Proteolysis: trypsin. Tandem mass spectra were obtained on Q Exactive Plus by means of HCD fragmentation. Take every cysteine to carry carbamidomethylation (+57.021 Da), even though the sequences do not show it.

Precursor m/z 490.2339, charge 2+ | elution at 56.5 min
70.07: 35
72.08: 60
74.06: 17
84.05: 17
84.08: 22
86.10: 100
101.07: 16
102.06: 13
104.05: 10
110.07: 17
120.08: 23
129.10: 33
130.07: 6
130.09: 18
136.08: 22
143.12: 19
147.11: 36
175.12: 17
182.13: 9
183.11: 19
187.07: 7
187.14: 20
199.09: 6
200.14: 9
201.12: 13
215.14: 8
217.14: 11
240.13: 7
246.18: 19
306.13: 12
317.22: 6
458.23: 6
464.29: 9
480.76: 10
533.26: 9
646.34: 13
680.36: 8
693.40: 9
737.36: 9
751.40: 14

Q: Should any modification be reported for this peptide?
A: Yes. Reportable: oxidation on M1.

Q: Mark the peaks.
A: 147.11 -> y1 +K, 246.18 -> y2 +V, 533.26 -> y5 +GDD, 646.34 -> y6 +L, 129.10 -> y1-H2O, 130.09 -> y1-NH3, 458.23 -> y4-H2O, 306.13 -> a2, 72.08 -> imm. V, 84.08 -> imm. K-NH3, 86.10 -> imm. L/I, 104.05 -> imm. M

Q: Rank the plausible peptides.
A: M[+15.9949]WLGDDVK
Probability correct: 99%